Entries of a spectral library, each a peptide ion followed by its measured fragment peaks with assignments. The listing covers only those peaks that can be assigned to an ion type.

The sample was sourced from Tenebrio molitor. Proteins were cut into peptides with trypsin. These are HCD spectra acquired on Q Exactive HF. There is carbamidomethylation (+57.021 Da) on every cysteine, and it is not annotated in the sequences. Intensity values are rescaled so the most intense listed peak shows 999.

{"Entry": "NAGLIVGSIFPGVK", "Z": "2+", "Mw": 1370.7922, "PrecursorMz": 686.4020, "mz": [120.081, 129.102, 130.087, 147.113, 158.092, 169.061, 186.087, 240.134, 242.150, 243.109, 254.150, 258.144, 328.197, 339.166, 356.193, 400.255, 547.325, 804.459, 903.533, 1016.620], "intensity": [809, 535, 162, 207, 239, 89, 726, 303, 104, 893, 142, 131, 140, 120, 422, 999, 227, 400, 428, 283], "ann": ["imm F", "y1-H2O", "y1-NH3", "y1", "a2", "b2-NH3", "b2", "internal GSI-H2O", "internal AGL", "b3", "internal PGV", "internal GSI", "a4", "b4-NH3", "b4", "y4", "y5", "y8", "y9", "y10"]}
Assignment confidence: 0.99

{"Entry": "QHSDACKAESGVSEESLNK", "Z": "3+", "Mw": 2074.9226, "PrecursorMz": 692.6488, "mz": [110.072, 129.103, 130.087, 147.113, 217.082, 244.129, 248.114, 249.098, 261.156, 266.125, 336.130, 346.123, 374.240, 440.689, 441.187, 450.173, 451.159, 461.272, 505.210, 505.705, 521.211, 522.196, 590.315, 681.244, 682.225, 686.645, 686.978, 699.254, 719.361, 806.391, 809.338, 905.462, 905.909, 906.418, 962.481, 1049.512, 1178.554, 1249.595], "intensity": [151, 999, 174, 269, 129, 185, 292, 709, 420, 139, 115, 97, 89, 82, 144, 160, 209, 276, 106, 87, 115, 232, 188, 112, 172, 242, 375, 152, 151, 704, 87, 121, 149, 235, 283, 408, 218, 247], "ann": ["imm H", "y1-H2O", "y1-NH3", "y1", "internal ES", "y2-NH3", "b2-H2O", "b2-NH3", "y2", "b2", "b3-NH3", "internal SEE", "y3", "b8-H2O(2+)", "b8-NH3(2+)", "b4-H2O", "b4-NH3", "y4", "b9-H2O(2+)", "b9-NH3(2+)", "b5-H2O", "b5-NH3", "y5", "b6-H2O", "b6-NH3", "precursor-H2O(3+)", "precursor-NH3(3+)", "b6", "y6", "y7", "b7-H2O", "y8", "y17(2+)", "y17(2+)+i", "y9", "y10", "y11", "y12"]}
Assignment confidence: 0.99